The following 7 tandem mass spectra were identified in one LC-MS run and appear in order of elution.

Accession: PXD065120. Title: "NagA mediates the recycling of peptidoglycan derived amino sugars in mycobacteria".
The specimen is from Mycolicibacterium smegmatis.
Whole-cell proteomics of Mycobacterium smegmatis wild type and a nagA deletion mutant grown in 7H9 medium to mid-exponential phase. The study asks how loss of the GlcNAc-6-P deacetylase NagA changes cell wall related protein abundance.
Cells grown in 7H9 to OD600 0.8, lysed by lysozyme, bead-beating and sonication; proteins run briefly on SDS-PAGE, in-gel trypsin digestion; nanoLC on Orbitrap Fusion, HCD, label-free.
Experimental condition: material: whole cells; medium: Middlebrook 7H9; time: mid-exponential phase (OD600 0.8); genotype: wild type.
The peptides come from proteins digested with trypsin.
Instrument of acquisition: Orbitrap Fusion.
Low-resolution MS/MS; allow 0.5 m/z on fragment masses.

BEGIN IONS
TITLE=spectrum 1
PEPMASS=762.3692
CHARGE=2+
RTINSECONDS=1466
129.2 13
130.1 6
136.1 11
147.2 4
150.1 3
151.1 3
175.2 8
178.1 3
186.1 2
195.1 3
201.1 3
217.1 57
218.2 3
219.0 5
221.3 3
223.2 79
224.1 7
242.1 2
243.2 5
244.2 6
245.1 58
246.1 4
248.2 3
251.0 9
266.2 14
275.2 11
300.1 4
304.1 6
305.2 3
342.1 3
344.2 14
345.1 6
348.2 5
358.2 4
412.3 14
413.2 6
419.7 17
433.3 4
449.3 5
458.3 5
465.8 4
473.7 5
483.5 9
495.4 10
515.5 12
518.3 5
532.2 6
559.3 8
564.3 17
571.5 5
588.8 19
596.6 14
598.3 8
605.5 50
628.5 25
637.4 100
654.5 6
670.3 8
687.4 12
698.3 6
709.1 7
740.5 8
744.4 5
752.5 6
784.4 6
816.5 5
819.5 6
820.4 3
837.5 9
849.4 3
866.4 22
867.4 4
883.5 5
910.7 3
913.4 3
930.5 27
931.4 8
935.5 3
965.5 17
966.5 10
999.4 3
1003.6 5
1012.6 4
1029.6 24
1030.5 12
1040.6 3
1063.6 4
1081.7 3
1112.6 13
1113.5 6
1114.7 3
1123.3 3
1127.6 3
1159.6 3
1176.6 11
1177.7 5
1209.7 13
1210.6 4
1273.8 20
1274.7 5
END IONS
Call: SYPFVNEQM[Oxidation]HKK
Estimated confidence: almost certain, 99%
Could also be: none
Matched peaks:
* 147.2 = y1
* 275.2 = y2
* 412.3 = y3
* 559.3 = y4
* 687.4 = y5
* 816.5 = y6
* 930.5 = y7
* 1029.6 = y8
* 515.5 = y8^2+
* 1176.6 = y9
* 588.8 = y9^2+
* 1273.8 = y10
* 637.4 = y10^2+
* 251.0 = b2
* 348.2 = b3
* 495.4 = b4
* 837.5 = b7
* 965.5 = b8
* 1112.6 = b9
* 129.2 = y1-18
* 670.3 = y5-17
* 913.4 = y7-17
* 1012.6 = y8-17
* 1159.6 = y9-17
* 628.5 = y10-18^2+
* 819.5 = b7-18
* 223.2 = a2
* 136.1 = imm. Y
* 931.4 = y7 M+1
* 966.5 = b8 M+1
* 1030.5 = y8 M+1
* 1113.5 = b9 M+1
* 1177.7 = y9 M+1
* 1274.7 = y10 M+1

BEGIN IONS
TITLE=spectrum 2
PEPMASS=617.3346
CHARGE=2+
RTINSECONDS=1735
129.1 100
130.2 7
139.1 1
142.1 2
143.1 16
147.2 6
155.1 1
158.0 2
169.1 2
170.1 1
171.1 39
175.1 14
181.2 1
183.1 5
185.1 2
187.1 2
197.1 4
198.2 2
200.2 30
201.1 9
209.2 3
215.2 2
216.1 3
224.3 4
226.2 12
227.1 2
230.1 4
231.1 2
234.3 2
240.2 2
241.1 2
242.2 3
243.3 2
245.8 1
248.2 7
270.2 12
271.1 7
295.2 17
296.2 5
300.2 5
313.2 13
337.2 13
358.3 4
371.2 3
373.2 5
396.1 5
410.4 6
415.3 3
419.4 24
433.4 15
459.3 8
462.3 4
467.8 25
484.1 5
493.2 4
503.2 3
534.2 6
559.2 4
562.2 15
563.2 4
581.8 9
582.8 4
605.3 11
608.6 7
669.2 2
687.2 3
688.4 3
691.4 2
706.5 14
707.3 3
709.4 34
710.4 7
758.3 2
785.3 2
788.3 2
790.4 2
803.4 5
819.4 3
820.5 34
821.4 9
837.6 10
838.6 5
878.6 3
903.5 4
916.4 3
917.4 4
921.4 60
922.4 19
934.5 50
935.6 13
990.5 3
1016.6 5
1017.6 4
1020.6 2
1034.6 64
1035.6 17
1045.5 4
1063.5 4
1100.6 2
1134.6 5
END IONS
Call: AKLTNTADMIR
Estimated confidence: almost certain, 99%
Could also be: none
Matched peaks:
* 175.1 = y1
* 419.4 = y3
* 605.3 = y5
* 706.5 = y6
* 820.5 = y7
* 921.4 = y8
* 1034.6 = y9
* 581.8 = y10^2+
* 200.2 = b2
* 313.2 = b3
* 270.2 = y2-18
* 688.4 = y6-18
* 803.4 = y7-17
* 903.5 = y8-18
* 1016.6 = y9-18
* 183.1 = b2-17
* 295.2 = b3-18
* 707.3 = y6 M+1
* 821.4 = y7 M+1
* 922.4 = y8 M+1
* 1035.6 = y9 M+1

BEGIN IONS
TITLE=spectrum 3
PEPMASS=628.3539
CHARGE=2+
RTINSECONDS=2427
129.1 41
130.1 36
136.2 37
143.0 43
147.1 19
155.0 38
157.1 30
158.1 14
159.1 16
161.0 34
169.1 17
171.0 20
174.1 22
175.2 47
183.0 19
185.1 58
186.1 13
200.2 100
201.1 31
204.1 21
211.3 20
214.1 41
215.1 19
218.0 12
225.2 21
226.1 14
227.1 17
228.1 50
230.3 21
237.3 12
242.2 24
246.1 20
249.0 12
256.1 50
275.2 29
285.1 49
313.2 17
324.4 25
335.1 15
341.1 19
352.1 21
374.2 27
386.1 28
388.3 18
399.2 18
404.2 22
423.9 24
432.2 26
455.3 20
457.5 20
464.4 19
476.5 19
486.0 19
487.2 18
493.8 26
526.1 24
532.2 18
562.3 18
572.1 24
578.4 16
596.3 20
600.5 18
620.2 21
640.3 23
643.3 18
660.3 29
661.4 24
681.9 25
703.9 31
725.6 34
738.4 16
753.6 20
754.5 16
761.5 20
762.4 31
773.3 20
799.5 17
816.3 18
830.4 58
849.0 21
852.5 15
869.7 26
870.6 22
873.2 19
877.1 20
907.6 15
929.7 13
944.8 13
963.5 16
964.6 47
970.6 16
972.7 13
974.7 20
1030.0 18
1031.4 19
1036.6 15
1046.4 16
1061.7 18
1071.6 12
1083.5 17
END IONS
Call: IAAAVGINGDVGAK
Estimated confidence: almost certain, 99%
Could also be: none
Matched peaks:
* 147.1 = y1
* 218.0 = y2
* 275.2 = y3
* 374.2 = y4
* 660.3 = y7
* 830.4 = y9
* 1071.6 = y12
* 185.1 = b2
* 256.1 = b3
* 596.3 = b7
* 129.1 = y1-18
* 200.2 = y2-18
* 643.3 = y7-17
* 963.5 = b11-18
* 157.1 = a2
* 228.1 = a3

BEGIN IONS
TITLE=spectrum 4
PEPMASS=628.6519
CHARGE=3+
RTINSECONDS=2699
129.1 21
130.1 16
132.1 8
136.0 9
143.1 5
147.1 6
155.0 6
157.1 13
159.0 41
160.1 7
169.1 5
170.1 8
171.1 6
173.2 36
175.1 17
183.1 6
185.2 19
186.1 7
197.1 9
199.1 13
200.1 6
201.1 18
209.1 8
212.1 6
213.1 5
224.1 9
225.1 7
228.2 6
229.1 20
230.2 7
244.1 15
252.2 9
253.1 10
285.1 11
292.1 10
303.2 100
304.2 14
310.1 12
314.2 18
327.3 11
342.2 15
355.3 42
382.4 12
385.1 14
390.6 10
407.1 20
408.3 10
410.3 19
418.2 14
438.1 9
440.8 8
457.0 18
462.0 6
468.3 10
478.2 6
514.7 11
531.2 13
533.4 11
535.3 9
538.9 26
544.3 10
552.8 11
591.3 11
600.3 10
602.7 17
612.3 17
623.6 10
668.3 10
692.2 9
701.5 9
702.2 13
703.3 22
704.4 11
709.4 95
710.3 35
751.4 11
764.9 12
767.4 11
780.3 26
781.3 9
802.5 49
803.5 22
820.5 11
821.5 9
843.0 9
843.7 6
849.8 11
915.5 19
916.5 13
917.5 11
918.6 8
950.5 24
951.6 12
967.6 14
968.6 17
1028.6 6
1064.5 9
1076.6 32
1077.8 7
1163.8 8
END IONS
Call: WGLNHLVFHAPGHDQR
Estimated confidence: almost certain, 99%
Could also be: none
Matched peaks:
* 175.1 = y1
* 303.2 = y2
* 418.2 = y3
* 612.3 = y5
* 709.4 = y6
* 355.3 = y6^2+
* 780.3 = y7
* 1064.5 = y9
* 1163.8 = y10
* 849.8 = y15^2+
* 244.1 = b2
* 820.5 = b7
* 967.6 = b8
* 552.8 = b9^2+
* 157.1 = y1-18
* 285.1 = y2-18
* 703.3 = b6-18
* 802.5 = b7-18
* 159.0 = imm. W
* 704.4 = b6-18 M+1
* 710.3 = y6 M+1
* 781.3 = y7 M+1
* 803.5 = b7-18 M+1

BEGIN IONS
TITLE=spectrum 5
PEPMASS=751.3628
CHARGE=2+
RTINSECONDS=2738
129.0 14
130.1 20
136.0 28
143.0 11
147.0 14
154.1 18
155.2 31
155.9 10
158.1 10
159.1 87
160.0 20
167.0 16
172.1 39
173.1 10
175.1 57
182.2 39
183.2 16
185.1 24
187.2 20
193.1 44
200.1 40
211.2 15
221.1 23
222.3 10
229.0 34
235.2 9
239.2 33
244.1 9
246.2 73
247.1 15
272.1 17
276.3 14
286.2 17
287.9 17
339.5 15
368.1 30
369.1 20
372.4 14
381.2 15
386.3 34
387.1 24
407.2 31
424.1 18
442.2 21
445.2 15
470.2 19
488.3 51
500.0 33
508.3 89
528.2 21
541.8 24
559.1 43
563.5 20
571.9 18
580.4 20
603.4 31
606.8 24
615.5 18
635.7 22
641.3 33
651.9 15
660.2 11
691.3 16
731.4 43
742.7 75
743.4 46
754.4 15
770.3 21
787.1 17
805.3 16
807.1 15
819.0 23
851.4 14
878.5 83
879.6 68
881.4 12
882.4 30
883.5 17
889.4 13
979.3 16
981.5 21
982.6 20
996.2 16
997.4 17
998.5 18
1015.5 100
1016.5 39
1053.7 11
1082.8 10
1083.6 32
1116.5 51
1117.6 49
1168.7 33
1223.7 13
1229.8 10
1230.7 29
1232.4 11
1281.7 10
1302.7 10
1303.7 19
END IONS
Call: QAWTHFQDIEAR
Estimated confidence: almost certain, 99%
Could also be: none
Matched peaks:
* 175.1 = y1
* 246.2 = y2
* 488.3 = y4
* 603.4 = y5
* 731.4 = y6
* 878.5 = y7
* 1015.5 = y8
* 508.3 = y8^2+
* 1116.5 = y9
* 559.1 = y9^2+
* 1302.7 = y10
* 651.9 = y10^2+
* 200.1 = b2
* 158.1 = y1-17
* 998.5 = y8-17
* 182.2 = b2-18
* 368.1 = b3-18
* 470.2 = b4-17
* 754.4 = b6-17
* 881.4 = b7-18
* 172.1 = a2
* 386.3 = b3 or b6^2+
* 997.4 = b8-17 or y8-18
* 742.7 = precursor-18^2+
* 159.1 = imm. W
* 1016.5 = y8 M+1

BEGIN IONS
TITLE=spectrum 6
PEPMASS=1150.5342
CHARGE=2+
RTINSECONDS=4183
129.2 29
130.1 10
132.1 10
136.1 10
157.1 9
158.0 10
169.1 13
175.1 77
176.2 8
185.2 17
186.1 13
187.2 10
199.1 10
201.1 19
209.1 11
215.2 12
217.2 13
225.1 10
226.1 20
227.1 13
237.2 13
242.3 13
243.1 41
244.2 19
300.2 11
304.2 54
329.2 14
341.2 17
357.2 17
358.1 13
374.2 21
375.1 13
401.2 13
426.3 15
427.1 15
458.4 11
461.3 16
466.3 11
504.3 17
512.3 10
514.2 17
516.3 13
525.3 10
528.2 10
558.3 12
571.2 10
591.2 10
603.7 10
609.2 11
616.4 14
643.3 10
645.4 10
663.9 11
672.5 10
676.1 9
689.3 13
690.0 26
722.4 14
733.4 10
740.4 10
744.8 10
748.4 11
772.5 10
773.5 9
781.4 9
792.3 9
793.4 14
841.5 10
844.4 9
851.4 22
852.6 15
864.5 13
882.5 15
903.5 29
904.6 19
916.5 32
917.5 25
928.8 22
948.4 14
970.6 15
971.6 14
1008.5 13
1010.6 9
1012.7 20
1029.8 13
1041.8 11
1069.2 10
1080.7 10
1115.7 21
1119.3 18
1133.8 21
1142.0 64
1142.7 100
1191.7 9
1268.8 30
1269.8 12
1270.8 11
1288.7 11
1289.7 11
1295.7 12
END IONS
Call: NQMSAYVELQEREFAAEER
Estimated confidence: almost certain, 99%
Could also be: none
Matched peaks:
* 175.1 = y1
* 304.2 = y2
* 504.3 = y4
* 722.4 = y6
* 851.4 = y7
* 243.1 = b2
* 374.2 = b3
* 461.3 = b4
* 157.1 = y1-18
* 558.3 = y5-17
* 225.1 = b2-18
* 226.1 = b2-17
* 357.2 = b3-17
* 514.2 = b5-18
* 215.2 = a2
* 1142.0 = precursor-18^2+
* 136.1 = imm. Y
* 852.6 = y7 M+1

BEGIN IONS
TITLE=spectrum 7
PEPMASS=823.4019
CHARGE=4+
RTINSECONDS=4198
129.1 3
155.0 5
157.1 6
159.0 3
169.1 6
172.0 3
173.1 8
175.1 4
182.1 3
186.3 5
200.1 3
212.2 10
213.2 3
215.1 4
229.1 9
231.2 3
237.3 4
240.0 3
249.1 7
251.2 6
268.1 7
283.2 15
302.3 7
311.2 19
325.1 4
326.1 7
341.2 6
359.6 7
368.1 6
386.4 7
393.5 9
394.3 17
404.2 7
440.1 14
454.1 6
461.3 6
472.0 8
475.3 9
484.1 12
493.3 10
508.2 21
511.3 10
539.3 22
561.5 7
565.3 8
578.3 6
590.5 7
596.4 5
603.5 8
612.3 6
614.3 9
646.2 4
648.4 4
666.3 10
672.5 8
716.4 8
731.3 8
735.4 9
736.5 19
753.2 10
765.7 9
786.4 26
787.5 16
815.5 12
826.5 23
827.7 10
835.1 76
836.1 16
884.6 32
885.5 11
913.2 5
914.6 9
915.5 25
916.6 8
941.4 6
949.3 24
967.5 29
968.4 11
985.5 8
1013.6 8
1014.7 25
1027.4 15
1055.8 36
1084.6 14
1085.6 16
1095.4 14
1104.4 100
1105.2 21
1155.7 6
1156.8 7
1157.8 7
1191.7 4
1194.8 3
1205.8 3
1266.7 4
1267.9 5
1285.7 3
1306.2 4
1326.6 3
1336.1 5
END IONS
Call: LHEGQTSMTVPGGVEVPVEVDDIDHFGNRR
Estimated confidence: almost certain, 99%
Could also be: none
Matched peaks:
* 175.1 = y1
* 786.4 = y6
* 1014.7 = y8
* 508.2 = y8^2+
* 835.1 = y14^2+
* 949.3 = y16^2+
* 1027.4 = y18^2+
* 1055.8 = y19^2+
* 1104.4 = y20^2+
* 251.2 = b2
* 565.3 = b5
* 283.2 = b5^2+
* 985.5 = b9
* 493.3 = b9^2+
* 1084.6 = b10
* 1095.4 = y20-18^2+
* 735.4 = b7-18
* 967.5 = b9-18
* 666.3 = b6 or y17^3+
* 736.5 = b7-17 or y20^3+
* 884.6 = b8 or y15^2+
* 787.5 = y6 M+1
* 968.4 = b9-18 M+1